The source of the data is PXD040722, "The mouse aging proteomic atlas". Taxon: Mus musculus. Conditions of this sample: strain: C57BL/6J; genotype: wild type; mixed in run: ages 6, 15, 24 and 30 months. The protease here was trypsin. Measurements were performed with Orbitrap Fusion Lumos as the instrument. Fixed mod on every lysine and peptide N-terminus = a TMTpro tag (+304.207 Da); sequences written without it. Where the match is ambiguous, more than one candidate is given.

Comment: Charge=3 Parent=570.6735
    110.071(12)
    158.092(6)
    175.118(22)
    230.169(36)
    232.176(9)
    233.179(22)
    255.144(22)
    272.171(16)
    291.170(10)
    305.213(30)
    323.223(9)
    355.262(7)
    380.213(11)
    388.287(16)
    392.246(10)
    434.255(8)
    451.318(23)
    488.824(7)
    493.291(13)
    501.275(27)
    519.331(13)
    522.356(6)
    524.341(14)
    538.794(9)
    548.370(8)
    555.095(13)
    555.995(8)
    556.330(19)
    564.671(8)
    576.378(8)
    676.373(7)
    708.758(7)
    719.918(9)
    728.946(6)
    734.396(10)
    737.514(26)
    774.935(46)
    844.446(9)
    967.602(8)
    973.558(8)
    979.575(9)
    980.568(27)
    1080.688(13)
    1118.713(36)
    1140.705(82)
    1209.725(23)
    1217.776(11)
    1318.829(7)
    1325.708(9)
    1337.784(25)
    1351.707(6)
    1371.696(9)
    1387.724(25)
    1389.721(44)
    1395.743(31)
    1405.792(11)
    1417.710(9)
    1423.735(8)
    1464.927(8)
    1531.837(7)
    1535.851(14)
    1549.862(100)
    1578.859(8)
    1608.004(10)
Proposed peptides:
- EKTLEQTPR (prob. 99%)
Modified residues: only the fixed ones
Molecular formula: C62[13C]14H130N16[15N]4O23
Mass error: +1.0 ppm
Share of listed intensity explained: 21%
Organism: Mus musculus
Measured neutral mass: 1708.999 Da
Residues whose order the peaks leave open: none
What each peak is: y_1-NH3 = 158.092; y_1 = 175.118; y_2-NH3 = 255.144; y_2 = 272.171; intact tag = 305.213; b_1 = 434.255; y_4 = 501.275; prec-H2O³⁺ = 564.671; b_7²⁺ = 719.918; y_7 = 844.446; b_3 = 967.602; b_4 = 1080.688; b_5 = 1209.725; b_6 = 1337.784